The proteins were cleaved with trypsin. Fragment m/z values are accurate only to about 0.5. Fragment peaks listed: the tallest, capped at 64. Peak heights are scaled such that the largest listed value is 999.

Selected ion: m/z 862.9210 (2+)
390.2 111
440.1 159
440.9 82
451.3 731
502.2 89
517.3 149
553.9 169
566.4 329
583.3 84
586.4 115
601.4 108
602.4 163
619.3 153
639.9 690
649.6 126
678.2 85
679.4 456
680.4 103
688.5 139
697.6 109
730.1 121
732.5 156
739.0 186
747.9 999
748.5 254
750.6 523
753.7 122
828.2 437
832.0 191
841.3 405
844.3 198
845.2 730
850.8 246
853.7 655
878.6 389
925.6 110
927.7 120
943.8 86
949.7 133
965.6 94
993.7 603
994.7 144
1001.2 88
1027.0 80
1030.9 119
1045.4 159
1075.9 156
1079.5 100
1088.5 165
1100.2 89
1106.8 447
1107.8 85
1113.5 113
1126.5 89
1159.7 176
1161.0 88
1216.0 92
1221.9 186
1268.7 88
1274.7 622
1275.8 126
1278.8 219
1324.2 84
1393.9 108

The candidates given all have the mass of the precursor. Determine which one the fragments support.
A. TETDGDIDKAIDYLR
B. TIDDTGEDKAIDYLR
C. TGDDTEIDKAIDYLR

Choice A (TETDGDIDKAIDYLR).

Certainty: 99%
Identified fragments: y7++ = 440.1 | y3 = 451.3 | y9++ = 553.9 | y4 = 566.4 | b6-H2O = 601.4 | b6 = 619.3 | y11++ = 639.9 | y5 = 679.4 | y5 iso1 = 680.4 | y12++ = 697.6 | b7 = 732.5 | y13++ = 747.9 | y6 = 750.6 | parent-H2O++ = 853.7 | y7 = 878.6 | y8 = 993.7 | y8 iso1 = 994.7 | y9 = 1106.8 | y9 iso1 = 1107.8 | b11 = 1159.7 | y10 = 1221.9 | b12 = 1274.7 | b12 iso1 = 1275.8 | y11 = 1278.8 | y12 = 1393.9